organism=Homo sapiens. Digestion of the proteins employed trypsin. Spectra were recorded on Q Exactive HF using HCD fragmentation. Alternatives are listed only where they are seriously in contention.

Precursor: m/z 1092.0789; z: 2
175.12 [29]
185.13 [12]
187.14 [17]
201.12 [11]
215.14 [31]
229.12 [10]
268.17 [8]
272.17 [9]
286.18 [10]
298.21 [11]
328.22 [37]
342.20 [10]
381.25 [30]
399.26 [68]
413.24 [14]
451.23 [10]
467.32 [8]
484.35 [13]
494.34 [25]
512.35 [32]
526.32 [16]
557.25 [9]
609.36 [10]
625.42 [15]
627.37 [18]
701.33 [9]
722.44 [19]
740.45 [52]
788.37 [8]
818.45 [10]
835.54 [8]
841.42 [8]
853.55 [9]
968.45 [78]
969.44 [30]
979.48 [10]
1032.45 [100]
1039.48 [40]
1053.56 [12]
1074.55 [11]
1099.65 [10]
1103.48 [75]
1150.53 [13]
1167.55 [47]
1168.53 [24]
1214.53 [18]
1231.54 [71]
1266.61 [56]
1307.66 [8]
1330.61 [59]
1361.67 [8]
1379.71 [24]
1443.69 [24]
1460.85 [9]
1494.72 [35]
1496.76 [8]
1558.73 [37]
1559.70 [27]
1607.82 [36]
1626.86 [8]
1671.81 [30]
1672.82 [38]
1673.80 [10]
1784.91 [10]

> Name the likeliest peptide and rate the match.
TLLAILDIVQAPM[Oxidation]SSYFER 99%

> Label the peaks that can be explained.
175.12 y1 | 451.23 y3 | 701.33 y5 | 788.37 y6 | 1032.45 y8 | 1103.48 y9 | 1231.54 y10 | 1330.61 y11 | 1443.69 y12 | 1558.73 y13 | 1671.81 y14 | 1784.91 y15 | 215.14 b2 | 328.22 b3 | 399.26 b4 | 512.35 b5 | 625.42 b6 | 740.45 b7 | 853.55 b8 | 968.45 y8-CH4SO | 1167.55 y10-CH4SO | 1214.53 y10-NH3 | 1266.61 y11-CH4SO | 1379.71 y12-CH4SO | 1494.72 y13-CH4SO | 1607.82 y14-CH4SO | 381.25 b4-H2O | 494.34 b5-H2O | 722.44 b7-H2O | 835.54 b8-H2O | 187.14 a2 | 484.35 a5 | 185.13 int(LA) | 201.12 int(LD-CO) | 229.12 int(LD) | 298.21 int(LLA) | 342.20 int(ILD) | 413.24 int(AILD) | 1672.82 y14 iso1

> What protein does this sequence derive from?
Inositol 1,4,5-trisphosphate-gated calcium channel ITPR2 (ITPR2, Q14571), residues 888 to 906.

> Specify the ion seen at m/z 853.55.
m/z 853.55 = b8; the first 8 residues (TLLAILDI), charge 1+.

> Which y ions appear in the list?
y1, y3, y5, y6, y8, y9, y10, y11, y12, y13, y14 and y15.